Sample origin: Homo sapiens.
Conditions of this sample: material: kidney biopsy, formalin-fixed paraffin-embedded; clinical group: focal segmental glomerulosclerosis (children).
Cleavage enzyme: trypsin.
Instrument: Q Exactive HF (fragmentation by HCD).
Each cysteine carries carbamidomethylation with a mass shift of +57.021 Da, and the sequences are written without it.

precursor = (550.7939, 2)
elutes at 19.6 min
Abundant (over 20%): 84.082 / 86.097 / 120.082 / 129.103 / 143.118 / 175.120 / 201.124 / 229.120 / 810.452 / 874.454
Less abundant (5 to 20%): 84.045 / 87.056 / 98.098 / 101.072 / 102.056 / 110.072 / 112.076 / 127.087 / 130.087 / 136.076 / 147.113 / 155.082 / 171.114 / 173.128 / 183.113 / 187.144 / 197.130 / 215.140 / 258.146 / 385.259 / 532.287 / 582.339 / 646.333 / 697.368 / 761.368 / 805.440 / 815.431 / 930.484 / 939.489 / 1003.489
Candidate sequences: none found
Neutral mass: 1099.573 Da